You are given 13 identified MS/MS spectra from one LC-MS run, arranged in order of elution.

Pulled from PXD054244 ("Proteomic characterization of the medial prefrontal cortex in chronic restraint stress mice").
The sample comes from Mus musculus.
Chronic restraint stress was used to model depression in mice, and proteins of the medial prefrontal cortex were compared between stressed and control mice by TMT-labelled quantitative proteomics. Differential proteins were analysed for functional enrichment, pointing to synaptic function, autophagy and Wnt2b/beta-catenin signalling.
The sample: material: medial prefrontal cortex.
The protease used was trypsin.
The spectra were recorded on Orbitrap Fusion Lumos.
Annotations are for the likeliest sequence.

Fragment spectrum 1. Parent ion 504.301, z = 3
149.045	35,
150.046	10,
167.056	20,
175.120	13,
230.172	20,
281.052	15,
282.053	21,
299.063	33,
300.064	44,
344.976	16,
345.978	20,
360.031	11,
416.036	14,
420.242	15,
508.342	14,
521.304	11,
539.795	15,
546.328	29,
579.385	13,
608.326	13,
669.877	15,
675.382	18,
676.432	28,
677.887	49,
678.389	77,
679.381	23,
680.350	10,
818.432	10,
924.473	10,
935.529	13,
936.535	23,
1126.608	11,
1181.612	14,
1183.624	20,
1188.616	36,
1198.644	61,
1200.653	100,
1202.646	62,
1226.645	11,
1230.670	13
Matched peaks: 508.342 = y2, 579.385 = y3, 676.432 = y4, 546.328 = y8^2+, 420.242 = b1, 608.326 = b3, 818.432 = b5-17
ID: [TMTpro]-DTSARPAGK[TMTpro] (probable, 90%)
Chemical formula: C52[13C]14H113N15[15N]4O20
Protein's organism: Mus musculus

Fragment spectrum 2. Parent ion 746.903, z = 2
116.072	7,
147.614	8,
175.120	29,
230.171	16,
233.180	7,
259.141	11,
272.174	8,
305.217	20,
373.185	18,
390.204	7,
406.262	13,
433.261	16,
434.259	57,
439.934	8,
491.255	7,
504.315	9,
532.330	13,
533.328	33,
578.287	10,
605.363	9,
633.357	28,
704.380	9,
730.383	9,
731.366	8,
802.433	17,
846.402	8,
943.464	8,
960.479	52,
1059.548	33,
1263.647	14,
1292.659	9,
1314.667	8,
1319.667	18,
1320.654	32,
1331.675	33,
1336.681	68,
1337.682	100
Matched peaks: 175.120 = y1, 491.255 = y4, 578.287 = y5, 960.479 = y9, 1059.548 = y10, 434.259 = b1, 533.328 = b2, 802.433 = b5, 259.141 = y2-17, 373.185 = y3-17, 730.383 = y7-18, 731.366 = y7-17, 846.402 = y8-17, 406.262 = a1, 305.217 = whole tag
ID: [TMTpro]-EVPDGISTNTR (secure, 99%)
Chemical formula: C56[13C]7H106N16[15N]2O23
Protein's organism: Mus musculus

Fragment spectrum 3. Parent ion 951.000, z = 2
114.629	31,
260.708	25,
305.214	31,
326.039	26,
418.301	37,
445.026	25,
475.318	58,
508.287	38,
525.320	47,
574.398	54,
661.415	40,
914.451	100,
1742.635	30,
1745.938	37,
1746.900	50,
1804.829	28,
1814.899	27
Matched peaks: 525.320 = y5, 914.451 = y9, 418.301 = b1, 475.318 = b2, 574.398 = b3, 661.415 = b4, 508.287 = y5-17, 305.214 = whole tag
ID: [TMTpro]-LGVSPGGDAGTC[Carbamidomethyl]PPVGR (probable, 90%)
Chemical formula: C74[13C]7H134N22[15N]2O26S
Protein's organism: Mus musculus

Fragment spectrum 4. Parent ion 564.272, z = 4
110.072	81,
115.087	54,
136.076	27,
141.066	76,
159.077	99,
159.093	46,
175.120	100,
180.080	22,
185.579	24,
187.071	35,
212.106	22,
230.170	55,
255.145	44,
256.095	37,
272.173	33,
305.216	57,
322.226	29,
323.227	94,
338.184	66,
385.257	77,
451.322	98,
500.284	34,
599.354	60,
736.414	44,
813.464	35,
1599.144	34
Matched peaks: 175.120 = y1, 272.173 = y2, 385.257 = y3, 500.284 = y4, 599.354 = y5, 736.414 = y6, 255.145 = y2-17, 338.184 = internal SLH, 110.072 = immonium H, 136.076 = immonium Y, 305.216 = whole tag
ID: [TMTpro]-ADSAAC[Carbamidomethyl]C[Carbamidomethyl]DYSLHVDIPR (probable, 90%)
Chemical formula: C88[13C]7H149N25[15N]2O32S2
Protein's organism: Mus musculus

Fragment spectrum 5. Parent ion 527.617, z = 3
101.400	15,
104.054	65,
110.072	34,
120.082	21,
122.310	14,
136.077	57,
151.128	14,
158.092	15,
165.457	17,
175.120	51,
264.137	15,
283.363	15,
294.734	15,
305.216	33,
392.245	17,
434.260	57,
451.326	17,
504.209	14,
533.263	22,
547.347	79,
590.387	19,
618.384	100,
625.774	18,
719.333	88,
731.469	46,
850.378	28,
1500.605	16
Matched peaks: 175.120 = y1, 533.263 = y4, 719.333 = y6, 850.378 = y7, 434.260 = b1, 547.347 = b2, 618.384 = b3, 731.469 = b4, 158.092 = y1-17, 590.387 = a3, 104.054 = immonium M, 305.216 = whole tag
ID: [TMTpro]-ELALMGETQER (secure, 99%)
Chemical formula: C60[13C]7H114N16[15N]2O23S
Protein's organism: Mus musculus

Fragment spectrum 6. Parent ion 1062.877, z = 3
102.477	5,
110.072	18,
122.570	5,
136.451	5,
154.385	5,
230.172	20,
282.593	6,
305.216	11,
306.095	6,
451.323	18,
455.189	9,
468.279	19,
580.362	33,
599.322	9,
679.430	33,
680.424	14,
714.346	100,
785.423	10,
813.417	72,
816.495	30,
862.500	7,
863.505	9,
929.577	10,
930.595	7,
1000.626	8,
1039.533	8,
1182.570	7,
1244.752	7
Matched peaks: 451.323 = y1, 580.362 = y2, 679.430 = y3, 816.495 = y4, 929.577 = y5, 1000.626 = y6, 468.279 = b1, 599.322 = b2, 714.346 = b3, 813.417 = b4, 785.423 = a4, 455.189 = internal PENN, 110.072 = immonium H, 305.216 = whole tag
ID: [TMTpro]-YMDVPENNQQGYEAGSVALHVEK[TMTpro] (probable, 90%)
Chemical formula: C127[13C]14H218N32[15N]4O45S
Protein's organism: Mus musculus

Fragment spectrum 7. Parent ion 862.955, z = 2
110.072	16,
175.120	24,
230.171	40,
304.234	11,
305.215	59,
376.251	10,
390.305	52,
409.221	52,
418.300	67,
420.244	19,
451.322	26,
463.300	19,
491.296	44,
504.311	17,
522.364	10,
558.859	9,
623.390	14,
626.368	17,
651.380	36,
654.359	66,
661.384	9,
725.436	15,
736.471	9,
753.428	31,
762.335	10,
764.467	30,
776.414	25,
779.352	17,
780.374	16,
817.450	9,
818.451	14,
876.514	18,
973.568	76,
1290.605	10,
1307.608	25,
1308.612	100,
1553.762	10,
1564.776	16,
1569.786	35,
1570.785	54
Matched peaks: 175.120 = y1, 409.221 = y3, 1307.608 = y12, 418.300 = b1, 762.335 = y7-17, 390.305 = a1, 305.215 = whole tag
ID: [TMTpro]-LPASC[Carbamidomethyl]LPASDSFR (probable, 90%)
Chemical formula: C69[13C]7H122N18[15N]2O23S
Protein's organism: Mus musculus

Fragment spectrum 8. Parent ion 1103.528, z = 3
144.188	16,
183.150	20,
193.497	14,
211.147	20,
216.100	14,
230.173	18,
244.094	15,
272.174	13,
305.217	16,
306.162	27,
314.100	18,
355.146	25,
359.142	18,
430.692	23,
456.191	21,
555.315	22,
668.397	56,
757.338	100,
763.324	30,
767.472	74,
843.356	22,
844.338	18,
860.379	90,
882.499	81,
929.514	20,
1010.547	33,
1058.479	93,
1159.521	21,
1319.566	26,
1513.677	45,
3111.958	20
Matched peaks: 306.162 = y2, 763.324 = y6, 860.379 = y7, 430.692 = y7^2+, 1058.479 = y9, 1159.521 = y10, 1319.566 = y11, 1513.677 = y13, 757.338 = y13^2+, 555.315 = b2, 668.397 = b3, 767.472 = b4, 882.499 = b5, 1010.547 = b6, 843.356 = y7-17, 183.150 = internal PL-28, 211.147 = internal PL, 216.100 = internal QS, 244.094 = internal DQ, 355.146 = internal PPC[Carbamidomethyl], 359.142 = internal PC[Carbamidomethyl]T, 456.191 = internal PPC[Carbamidomethyl]T, 305.217 = whole tag
ID: [TMTpro]-YSLVDQTSGDQSPLPPC[Carbamidomethyl]TPTPPC[Carbamidomethyl]AEMR (probable, 90%)
Chemical formula: C134[13C]7H223N35[15N]2O48S3
Protein's organism: Mus musculus

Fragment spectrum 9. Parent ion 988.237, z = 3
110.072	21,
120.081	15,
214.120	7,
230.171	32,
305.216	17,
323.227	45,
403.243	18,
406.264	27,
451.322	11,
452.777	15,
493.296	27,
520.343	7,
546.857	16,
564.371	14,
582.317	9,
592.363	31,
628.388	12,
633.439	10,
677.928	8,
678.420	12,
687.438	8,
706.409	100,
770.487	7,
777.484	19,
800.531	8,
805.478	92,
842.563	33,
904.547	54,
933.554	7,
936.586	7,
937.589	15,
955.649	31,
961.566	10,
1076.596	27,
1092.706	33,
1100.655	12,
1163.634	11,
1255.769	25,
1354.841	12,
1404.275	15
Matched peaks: 451.322 = y1, 406.264 = y4^2+, 592.363 = b3, 706.409 = b4, 805.478 = b5, 1076.596 = b13^2+, 564.371 = a3, 777.484 = a5, 120.081 = immonium F, 305.216 = whole tag
ID: [TMTpro]-SSINVFSFQK[TMTpro]NQYRGFK[TMTpro] (probable, 90%)
Chemical formula: C118[13C]21H215N29[15N]6O35
Protein's organism: Mus musculus

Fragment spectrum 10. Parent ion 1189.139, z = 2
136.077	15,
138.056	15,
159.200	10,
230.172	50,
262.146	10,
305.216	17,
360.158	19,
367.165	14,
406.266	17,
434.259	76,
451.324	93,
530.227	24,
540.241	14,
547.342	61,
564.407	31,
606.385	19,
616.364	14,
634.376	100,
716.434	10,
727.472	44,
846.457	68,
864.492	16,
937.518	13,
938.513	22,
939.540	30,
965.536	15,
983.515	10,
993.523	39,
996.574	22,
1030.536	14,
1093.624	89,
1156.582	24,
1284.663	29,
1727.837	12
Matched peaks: 451.324 = y1, 564.407 = y2, 727.472 = y3, 939.540 = y5, 996.574 = y6, 1093.624 = y7, 434.259 = b1, 547.342 = b2, 634.376 = b3, 846.457 = b5, 993.523 = b6, 1156.582 = b7, 1284.663 = b8, 616.364 = b3-18, 406.266 = a1, 606.385 = a3, 965.536 = a6, 360.158 = internal PDF, 367.165 = internal PGPD, 530.227 = internal PGPDY, 136.077 = immonium Y, 305.216 = whole tag
ID: [TMTpro]-ELSPDFYQPGPDYIK[TMTpro] (secure, 99%)
Chemical formula: C99[13C]14H167N19[15N]4O32
Protein's organism: Mus musculus

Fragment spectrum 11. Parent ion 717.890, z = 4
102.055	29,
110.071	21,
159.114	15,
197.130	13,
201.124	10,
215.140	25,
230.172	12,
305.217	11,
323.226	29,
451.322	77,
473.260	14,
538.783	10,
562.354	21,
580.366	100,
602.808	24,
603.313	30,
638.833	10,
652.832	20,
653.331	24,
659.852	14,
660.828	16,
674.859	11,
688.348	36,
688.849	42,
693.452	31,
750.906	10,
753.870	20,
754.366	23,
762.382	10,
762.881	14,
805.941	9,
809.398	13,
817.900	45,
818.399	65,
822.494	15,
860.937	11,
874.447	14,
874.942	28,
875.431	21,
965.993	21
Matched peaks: 451.322 = y1, 580.366 = y2, 693.452 = y3, 822.494 = y4, 652.832 = b9^2+, 688.348 = b10^2+, 753.870 = b11^2+, 817.900 = b12^2+, 874.447 = b13^2+, 562.354 = y2-18, 965.993 = b15-17^2+, 201.124 = internal SL, 102.055 = immonium E, 110.071 = immonium H, 305.217 = whole tag, 653.331 = b9^2+ isotope, 688.849 = b10^2+ isotope, 754.366 = b11^2+ isotope, 818.399 = b12^2+ isotope, 874.942 = b13^2+ isotope
ID: [TMTpro]-DSLDPSFTHAMQLLSVEIEK[TMTpro] (probable, 90%)
Chemical formula: C115[13C]14H208N26[15N]4O40S
Protein's organism: Mus musculus

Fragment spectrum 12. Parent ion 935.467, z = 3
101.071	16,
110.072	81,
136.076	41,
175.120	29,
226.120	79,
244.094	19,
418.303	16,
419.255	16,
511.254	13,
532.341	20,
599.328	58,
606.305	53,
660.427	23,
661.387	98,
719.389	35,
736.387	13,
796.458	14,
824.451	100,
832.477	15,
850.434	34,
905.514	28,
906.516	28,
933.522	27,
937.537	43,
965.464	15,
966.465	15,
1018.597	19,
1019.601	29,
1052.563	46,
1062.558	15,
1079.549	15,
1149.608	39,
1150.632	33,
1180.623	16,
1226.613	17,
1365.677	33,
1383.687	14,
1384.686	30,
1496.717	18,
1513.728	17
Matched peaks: 175.120 = y1, 606.305 = y5, 719.389 = y6, 832.477 = y7, 933.522 = y8, 1062.558 = y9, 1149.608 = y10, 1365.677 = y12, 1496.717 = y13, 419.255 = b1, 532.341 = b2, 661.387 = b3, 824.451 = b4, 937.537 = b5, 1052.563 = b6, 1180.623 = b7, 796.458 = a4, 244.094 = internal DQ, 101.071 = immonium Q, 136.076 = immonium Y
ID: [TMTpro]-NLEYLDQQMSESETLISMVNR (secure, 99%)
Chemical formula: C112[13C]7H195N29[15N]2O42S2
Protein's organism: Mus musculus

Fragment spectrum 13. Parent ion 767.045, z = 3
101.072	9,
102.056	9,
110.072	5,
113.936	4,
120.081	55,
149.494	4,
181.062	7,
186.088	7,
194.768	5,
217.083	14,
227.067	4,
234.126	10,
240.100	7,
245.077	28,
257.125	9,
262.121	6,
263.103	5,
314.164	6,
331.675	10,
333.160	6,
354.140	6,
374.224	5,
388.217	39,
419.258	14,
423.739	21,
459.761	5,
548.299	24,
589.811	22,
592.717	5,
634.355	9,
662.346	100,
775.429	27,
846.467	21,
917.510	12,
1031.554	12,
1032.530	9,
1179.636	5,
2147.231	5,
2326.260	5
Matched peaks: 419.258 = b1, 548.299 = b2, 662.346 = b3, 775.429 = b4, 846.467 = b5, 917.510 = b6, 1031.554 = b7, 245.077 = y2-18, 634.355 = a3, 186.088 = internal AN, 234.126 = internal NF-28, 257.125 = internal QQ, 262.121 = internal NF, 263.103 = internal FD, 333.160 = internal ANF, 101.072 = immonium Q, 102.056 = immonium E, 120.081 = immonium F
ID: [TMTpro]-NENLAANFLLQQNFDED (probable, 90%)
Chemical formula: C94[13C]7H152N24[15N]2O35
Protein's organism: Mus musculus